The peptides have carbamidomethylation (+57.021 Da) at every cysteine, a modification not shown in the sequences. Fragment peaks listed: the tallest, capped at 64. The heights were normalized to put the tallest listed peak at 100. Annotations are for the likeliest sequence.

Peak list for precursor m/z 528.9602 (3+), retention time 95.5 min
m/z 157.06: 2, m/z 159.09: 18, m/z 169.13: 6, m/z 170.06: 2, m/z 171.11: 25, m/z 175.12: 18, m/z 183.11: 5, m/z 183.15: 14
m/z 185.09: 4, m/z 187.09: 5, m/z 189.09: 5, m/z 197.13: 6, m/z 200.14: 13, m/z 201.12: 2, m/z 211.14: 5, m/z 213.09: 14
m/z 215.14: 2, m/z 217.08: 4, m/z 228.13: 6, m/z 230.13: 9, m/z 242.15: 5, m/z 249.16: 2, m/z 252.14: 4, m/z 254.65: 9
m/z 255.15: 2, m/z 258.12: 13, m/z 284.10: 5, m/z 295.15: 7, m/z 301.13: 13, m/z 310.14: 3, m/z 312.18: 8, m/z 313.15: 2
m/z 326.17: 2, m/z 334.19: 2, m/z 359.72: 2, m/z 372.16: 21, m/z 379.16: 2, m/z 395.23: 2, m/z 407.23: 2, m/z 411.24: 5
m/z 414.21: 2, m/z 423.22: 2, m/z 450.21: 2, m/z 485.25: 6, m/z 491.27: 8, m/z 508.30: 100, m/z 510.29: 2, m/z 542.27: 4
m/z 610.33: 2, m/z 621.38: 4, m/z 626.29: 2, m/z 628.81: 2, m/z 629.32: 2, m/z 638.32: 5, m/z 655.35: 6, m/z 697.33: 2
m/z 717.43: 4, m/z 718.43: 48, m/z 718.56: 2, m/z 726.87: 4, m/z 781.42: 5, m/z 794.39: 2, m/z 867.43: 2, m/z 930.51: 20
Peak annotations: 159.09: imm(W), 169.13: int PV-CO, 171.11: b2, 175.12: y1, 183.15: int LP-CO, 185.09: int PD-CO, 197.13: int PV, 200.14: int NL-CO, 211.14: int LP, 213.09: int PD, 228.13: int NL, 230.13: int AW-CO, 242.15: b3, 254.65: y4^2, 258.12: int AW, 295.15: y2-NH3, 301.13: int WN, 310.14: int PDP, 312.18: y2, 326.17: int LPD, 334.19: int PVH, 359.72: y6^2, 372.16: int AWN, 411.24: y3, 414.21: int WNL, 423.22: int LPDP, 485.25: int AWNL, 491.27: y4-NH3, 508.30: y4, 542.27: b5, 621.38: y5, 638.32: b6-NH3, 655.35: b6, 718.43: y6, 867.43: b8, 930.51: y8
Match: AVAWNLPDPIPVHR
ID confidence: 99%
Alternative assignments: none
Modified residues: none
Precursor mass error: +1.0 ppm
Matched intensity: 85%
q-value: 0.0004
Precursor neutral mass: 1583.859 Da
Stretches of unproven order: A1-V2, W4-N5, P7-D8

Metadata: Protease used: trypsin. What were the spectra measured on? Q Exactive.